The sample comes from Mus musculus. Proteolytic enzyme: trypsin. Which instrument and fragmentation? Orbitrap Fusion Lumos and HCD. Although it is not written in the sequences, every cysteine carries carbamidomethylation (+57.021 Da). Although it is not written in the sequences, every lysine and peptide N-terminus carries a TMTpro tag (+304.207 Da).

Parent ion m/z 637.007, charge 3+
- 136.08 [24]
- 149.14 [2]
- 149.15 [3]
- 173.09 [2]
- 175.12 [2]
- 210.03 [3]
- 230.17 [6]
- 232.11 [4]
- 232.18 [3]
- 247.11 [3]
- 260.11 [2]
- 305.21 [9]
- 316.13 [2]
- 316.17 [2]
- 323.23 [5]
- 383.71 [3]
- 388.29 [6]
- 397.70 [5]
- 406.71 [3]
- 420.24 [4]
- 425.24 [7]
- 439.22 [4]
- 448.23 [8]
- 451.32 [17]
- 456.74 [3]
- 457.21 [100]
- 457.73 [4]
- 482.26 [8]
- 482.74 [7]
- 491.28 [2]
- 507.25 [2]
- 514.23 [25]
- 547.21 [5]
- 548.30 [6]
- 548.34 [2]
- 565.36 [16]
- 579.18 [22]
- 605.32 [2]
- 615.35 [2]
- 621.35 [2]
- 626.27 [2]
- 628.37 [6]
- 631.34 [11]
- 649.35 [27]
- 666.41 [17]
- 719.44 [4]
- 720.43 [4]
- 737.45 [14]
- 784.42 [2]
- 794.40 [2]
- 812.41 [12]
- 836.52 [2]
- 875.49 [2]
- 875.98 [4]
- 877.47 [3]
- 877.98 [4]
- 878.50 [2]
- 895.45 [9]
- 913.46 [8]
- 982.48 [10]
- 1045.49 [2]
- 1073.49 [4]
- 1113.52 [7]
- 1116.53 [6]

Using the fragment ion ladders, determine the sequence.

Precursor m/z = 637.007, charge = 3+, neutral mass = 1907.999 Da.

In the y series, reading runs from the C-terminus and begins at water plus a proton (19.018):
y1 451.32: +432.30 = K(+304.21)
y2 565.36: +114.04 = N
y3 666.41: +101.05 = T
y4 737.45: +71.04 = A
y5 836.52: +99.07 = V
How far from the last y ion to MH+? 1072.49 = a gap (residues unknown)

Take a proton (1.007) as the start and read the b series from the N-terminus:
b1 420.24: +419.23 = D with the terminal +304.21
b2 491.28: +71.04 = A
b3 548.30: +57.02 = G
b4 649.35: +101.05 = T
b5 812.41: +163.06 = Y
b6 913.46: +101.05 = T
b7 1073.49: +160.03 = C(+57.02)

Match: DAGTYTCVATNK, calculated mass 1907.991 Da.

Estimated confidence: 99%
Fragment matches:
imm(Y): 136.08
cleaved tag: 305.21
b1: 420.24
y1: 451.32
b2: 491.28
b3: 548.30
y2-NH3: 548.34
y2: 565.36
a4: 621.35
b4: 649.35
y3: 666.41
y4-H2O: 719.44
y4-NH3: 720.43
y4: 737.45
a5: 784.42
b5-H2O: 794.40
b5: 812.41
y5: 836.52
b6-H2O: 895.45
b6: 913.46
a7: 1045.49
b7: 1073.49